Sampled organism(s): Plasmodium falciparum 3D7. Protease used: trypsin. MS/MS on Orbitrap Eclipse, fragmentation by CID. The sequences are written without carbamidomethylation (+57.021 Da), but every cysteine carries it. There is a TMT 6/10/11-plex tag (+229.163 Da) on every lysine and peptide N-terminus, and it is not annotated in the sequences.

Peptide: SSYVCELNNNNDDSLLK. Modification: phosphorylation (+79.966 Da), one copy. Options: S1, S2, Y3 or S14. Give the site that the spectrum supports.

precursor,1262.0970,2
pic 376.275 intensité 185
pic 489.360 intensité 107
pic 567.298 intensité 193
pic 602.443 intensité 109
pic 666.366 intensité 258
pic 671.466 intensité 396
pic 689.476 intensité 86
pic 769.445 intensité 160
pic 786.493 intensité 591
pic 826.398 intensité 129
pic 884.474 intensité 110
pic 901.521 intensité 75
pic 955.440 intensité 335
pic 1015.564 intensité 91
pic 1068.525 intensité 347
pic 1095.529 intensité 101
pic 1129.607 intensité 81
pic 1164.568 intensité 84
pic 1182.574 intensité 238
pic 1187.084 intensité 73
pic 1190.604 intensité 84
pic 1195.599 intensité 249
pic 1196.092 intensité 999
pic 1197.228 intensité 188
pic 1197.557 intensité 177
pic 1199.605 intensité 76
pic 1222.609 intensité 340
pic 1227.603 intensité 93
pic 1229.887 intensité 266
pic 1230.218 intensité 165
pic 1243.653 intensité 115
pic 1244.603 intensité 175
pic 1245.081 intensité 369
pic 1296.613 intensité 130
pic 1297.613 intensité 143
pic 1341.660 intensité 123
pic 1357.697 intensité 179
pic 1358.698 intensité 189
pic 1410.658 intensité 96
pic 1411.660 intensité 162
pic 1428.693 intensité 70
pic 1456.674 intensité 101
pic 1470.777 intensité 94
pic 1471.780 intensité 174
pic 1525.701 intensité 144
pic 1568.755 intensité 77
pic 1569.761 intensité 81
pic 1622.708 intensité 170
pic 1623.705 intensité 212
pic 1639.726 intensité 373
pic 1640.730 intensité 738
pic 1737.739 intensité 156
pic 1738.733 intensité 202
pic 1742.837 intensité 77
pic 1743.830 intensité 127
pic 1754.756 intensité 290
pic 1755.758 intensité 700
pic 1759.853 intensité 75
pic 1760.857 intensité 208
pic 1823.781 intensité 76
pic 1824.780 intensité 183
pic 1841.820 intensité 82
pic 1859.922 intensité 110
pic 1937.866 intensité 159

SSYVCELNNNNDDS(+79.97)LLK, with S14 as the site. For b(6) at 955.440, b(7) at 1068.525 and b(12) at 1639.726, S14 gives a match and placement on Y3 gives none. Checked against b(6) at 955.440, b(7) at 1068.525 and b(12) at 1639.726: S14 fits, no fit for S2. Placement on S14 fits b(6) at 955.440, b(7) at 1068.525 and b(12) at 1639.726; placement on S1 does not.

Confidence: secure
Assigned peaks: 786.493 [y(5)-H3PO4], 671.466 [y(4)-H3PO4], 1639.726 [b(12)], 1068.525 [b(7)], 955.440 [b(6)], 1754.756 [b(13)], 666.366 [b(4)], 1182.574 [b(8)], 1623.705 [b(12)-NH3 isotope], 1738.733 [b(13)-NH3 isotope], 567.298 [b(3)], 1358.698 [y(10)-H3PO4 isotope], 376.275 [y(1)], 1357.697 [y(10)-H3PO4], 1622.708 [b(12)-NH3], 1411.660 [b(10) isotope], 769.445 [y(4)], 1737.739 [b(13)-NH3], 1297.613 [b(9) isotope], 1296.613 [b(9)], 826.398 [b(5)], 1243.653 [y(9)-H3PO4], 884.474 [y(5)], 602.443 [y(3)], 489.360 [y(2)], 1095.529 [y(7)-H2O], 1410.658 [b(10)], 1470.777 [y(11)-H3PO4], 1015.564 [y(7)-H3PO4], 1164.568 [b(8)-H2O], 1569.761 [y(11) isotope], 1129.607 [y(8)-H3PO4], 1568.755 [y(11)], 1823.781 [b(14)-H3PO4], 1759.853 [y(13)-H3PO4], 901.521 [y(6)-H3PO4]